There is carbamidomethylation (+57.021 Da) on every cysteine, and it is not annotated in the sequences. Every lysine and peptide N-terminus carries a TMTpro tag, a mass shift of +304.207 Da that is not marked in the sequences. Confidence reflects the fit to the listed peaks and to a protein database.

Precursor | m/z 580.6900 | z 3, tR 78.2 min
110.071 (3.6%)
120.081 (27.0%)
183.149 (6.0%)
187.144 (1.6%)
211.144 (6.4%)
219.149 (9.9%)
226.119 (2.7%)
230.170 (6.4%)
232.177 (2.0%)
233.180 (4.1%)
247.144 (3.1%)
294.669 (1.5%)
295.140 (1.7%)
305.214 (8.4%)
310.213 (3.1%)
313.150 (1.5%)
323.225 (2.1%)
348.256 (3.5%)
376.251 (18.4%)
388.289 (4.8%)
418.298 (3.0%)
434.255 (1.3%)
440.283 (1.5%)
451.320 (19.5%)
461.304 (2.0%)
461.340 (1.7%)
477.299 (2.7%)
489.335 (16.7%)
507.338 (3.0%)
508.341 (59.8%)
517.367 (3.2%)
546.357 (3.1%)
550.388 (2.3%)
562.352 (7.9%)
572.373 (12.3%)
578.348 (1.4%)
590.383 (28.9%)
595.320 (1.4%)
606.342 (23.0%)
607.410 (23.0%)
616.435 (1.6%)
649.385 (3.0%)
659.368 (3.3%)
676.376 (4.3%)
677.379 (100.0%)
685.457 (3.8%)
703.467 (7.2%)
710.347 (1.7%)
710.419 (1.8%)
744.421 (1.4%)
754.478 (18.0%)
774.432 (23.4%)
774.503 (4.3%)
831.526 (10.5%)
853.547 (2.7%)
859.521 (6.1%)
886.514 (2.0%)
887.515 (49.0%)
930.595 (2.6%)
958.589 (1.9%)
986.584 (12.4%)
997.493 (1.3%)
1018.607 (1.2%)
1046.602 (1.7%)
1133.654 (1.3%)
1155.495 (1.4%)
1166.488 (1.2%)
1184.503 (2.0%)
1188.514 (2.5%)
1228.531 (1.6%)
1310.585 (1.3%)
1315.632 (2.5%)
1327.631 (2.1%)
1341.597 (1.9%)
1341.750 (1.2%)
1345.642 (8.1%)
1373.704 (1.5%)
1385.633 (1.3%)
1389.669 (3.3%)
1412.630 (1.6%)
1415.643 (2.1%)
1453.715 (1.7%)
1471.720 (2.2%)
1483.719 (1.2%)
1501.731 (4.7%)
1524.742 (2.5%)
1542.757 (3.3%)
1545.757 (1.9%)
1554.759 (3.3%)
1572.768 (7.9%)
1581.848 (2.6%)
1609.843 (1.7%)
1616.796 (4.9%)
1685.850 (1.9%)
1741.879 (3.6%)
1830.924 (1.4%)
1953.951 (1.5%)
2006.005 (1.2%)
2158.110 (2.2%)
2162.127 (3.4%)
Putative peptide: ATEAPLVFVGK
P(correct): 99%
Chemical formula: C69[13C]14H136N14[15N]4O21; Intensity explained: 67%; Cleavages seen: 10 of 10; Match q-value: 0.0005; Protein match: Cytosol aminopeptidase (Lap3, Q68FS4); Location: 272-282; Cleavage: one end was not made by the enzyme; Order taken from the database: none
Ions assigned: 120.081 (imm(F)), 183.149 (internal PL-CO), 211.144 (internal PL), 219.149 (internal VF-CO), 247.144 (internal VF), 305.214 (intact tag), 310.213 (internal PLV), 348.256 (a1), 376.251 (b1), 451.320 (y1), 477.299 (b2), 508.341 (y2), 578.348 (a3), 590.383 (y3-NH3), 606.342 (b3), 607.410 (y3), 649.385 (a4), 659.368 (b4-H2O), 677.379 (b4), 754.478 (y4), 774.432 (b5), 853.547 (y5), 859.521 (a6), 887.515 (b6), 958.589 (a7), 986.584 (b7), 1133.654 (b8)

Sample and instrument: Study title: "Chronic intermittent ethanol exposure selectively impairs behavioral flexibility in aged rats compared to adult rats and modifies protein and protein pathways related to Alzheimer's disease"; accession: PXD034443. Sample organism: Rattus norvegicus. The sample: material: hippocampus; time: aged (70 weeks old at start); tmt mix: ethanol gavage and water gavage rats; fraction: 10. Protease used: trypsin. Which instrument? Q Exactive HF.